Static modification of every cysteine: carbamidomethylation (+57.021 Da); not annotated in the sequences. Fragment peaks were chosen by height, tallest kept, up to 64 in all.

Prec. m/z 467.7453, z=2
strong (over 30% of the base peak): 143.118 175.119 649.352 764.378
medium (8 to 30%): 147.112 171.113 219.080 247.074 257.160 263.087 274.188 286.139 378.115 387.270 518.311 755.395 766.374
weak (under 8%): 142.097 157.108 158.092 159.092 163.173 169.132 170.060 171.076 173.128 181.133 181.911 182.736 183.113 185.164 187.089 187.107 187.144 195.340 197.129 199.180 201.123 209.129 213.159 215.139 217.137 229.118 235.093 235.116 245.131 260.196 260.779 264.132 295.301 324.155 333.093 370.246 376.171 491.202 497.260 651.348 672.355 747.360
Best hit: GIDMMLVR
Assignment confidence: secure, 99%
Mods: none; Theoretical neutral mass: 933.4776 Da; Precursor mass error: -1.7 ppm; Bonds covered: 6 of 7; Protein: 3-isopropylmalate dehydrogenase (MMYC01_207735, A0A175VWJ3); Taxon: Madurella mycetomatis; Residues the ladder does not order: G1-I2
Fragment matches: a(2) (143.12); y(1)-H2O (157.11); y(1)-NH3 (158.09); b(2) (171.11); y(1) (175.12); LV-CO internal (185.16); ID-CO internal (201.12); LV internal (213.16); ML-CO internal (217.14); DM-CO internal (219.08); ID internal (229.12); MM-CO internal (235.09); ML internal (245.13); DM internal (247.07); y(2)-NH3 (257.16); MM internal (263.09); y(2) (274.19); b(3) (286.14); y(3)-NH3 (370.25); MML internal (376.17); DMM internal (378.12); y(3) (387.27); IDMM internal (491.20); y(4) (518.31); y(5) (649.35); y(6) (764.38)

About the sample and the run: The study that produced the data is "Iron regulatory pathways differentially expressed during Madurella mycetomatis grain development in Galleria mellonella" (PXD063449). Sample source (organism): Madurella mycetomatis. Recorded for this sample: strain: MM55; material: mycelia; treatment: iron limitation; time: 7 days; medium: iron-deplete yeast nitrogen base with glucose and glutamine, pH 6.5; extract: SDS lysate, FASP tryptic digest. Proteolytic enzyme: trypsin. The mass spectrometer used was Q Exactive, with HCD as the fragmentation method.